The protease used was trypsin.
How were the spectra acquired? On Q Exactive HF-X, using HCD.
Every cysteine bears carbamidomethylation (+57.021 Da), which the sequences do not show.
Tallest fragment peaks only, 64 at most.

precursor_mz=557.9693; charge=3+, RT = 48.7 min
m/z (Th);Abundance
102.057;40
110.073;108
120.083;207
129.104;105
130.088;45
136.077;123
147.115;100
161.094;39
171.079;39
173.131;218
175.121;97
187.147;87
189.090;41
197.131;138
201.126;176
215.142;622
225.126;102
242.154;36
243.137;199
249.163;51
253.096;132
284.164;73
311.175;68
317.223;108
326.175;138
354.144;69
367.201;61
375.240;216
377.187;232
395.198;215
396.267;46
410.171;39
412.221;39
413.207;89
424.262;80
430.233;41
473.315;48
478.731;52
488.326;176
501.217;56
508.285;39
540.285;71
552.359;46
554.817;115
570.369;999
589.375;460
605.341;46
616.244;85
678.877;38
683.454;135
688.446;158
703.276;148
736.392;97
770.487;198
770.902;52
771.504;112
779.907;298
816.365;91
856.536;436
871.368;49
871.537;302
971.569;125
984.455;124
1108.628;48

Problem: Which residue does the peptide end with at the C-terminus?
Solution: R (arginine).

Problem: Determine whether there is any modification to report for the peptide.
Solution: Negative.

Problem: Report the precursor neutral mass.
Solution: Applying (m/z − 1.00728) × 3 yields 1670.886 Da.

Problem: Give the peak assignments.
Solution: 175.12 is y1 +R; 375.24 is y3 +SL; 488.33 is y4 +I; 589.38 is y5 +T; 688.45 is y6 +V; 856.54 is y8 +PA; 971.57 is y9 +D; 1108.63 is y10 +H; 554.82 is y10^2; 605.34 is y11^2 +T; 678.88 is y12^2 +F; 736.39 is y13^2 +D; 779.91 is y14^2 +S; 201.13 is b2 +IS; 816.37 is b7; 984.46 is b9 +PA; 770.90 is y14-18^2; 173.13 is a2; 354.14 is int(THD); 501.22 is int(DFTH); 110.07 is H immonium; 120.08 is F immonium

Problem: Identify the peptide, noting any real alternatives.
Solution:
1) ISDFTHDPAVTISLR (very high)
Another precursor seems to contribute: ELTSLPGVGIK [z=2] - 147.12 is y1; 243.14 is b2; 317.22 is y3; 473.32 is y5; 570.37 is y6; 683.45 is y7; 770.49 is y8; 871.54 is y9